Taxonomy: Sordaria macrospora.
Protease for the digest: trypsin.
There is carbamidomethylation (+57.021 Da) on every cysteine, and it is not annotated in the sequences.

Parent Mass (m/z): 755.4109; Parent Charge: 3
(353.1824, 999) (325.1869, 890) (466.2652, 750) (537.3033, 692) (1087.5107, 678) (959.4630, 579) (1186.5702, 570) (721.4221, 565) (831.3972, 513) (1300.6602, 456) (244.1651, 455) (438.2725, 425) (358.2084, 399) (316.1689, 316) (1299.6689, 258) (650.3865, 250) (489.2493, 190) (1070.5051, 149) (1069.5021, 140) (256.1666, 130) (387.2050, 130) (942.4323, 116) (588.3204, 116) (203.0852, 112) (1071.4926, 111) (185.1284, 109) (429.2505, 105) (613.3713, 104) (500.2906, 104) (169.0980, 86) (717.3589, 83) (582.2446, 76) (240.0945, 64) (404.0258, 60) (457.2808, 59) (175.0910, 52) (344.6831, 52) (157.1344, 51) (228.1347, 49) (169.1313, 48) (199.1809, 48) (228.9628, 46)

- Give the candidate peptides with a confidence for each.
  (pyro)-QGALIALAMILVQQNEVMNPK
Probability correct: 0.99
Other possibilities: none found

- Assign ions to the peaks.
  y2+ +PK = 244.1651 | y3+ +N = 358.2084 | y4+ +M = 489.2493 | y5+ +V = 588.3204 | y6+ +E = 717.3589 | y7+ +N = 831.3972 | y8+ +Q = 959.4630 | y9+ +Q = 1087.5107 | y10+ +V = 1186.5702 | y11+ +L = 1299.6689 | b3+ +(pyro)-QGA = 240.0945 | b4+ +L = 353.1824 | b5+ +I = 466.2652 | b6+ +A = 537.3033 | b7+ +L = 650.3865 | b8+ +A = 721.4221 | y8-NH3+ = 942.4323 | y9-H2O+ = 1069.5021 | y9-NH3+ = 1070.5051 | a4+ = 325.1869 | a5+ = 438.2725 | int(AL-CO) = 157.1344 | int(AM-CO) = 175.0910 | int(AL) = 185.1284 | int(AM) = 203.0852 | int(VQ) = 228.1347 | int(ALA) = 256.1666 | int(LAM) = 316.1689 | int(ALAM) = 387.2050 | int(LAMI) = 429.2505 | int(MILV) = 457.2808

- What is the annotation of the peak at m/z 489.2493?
  m/z 489.2493, ion y4+, the last 4 residues (MNPK), charge 1+.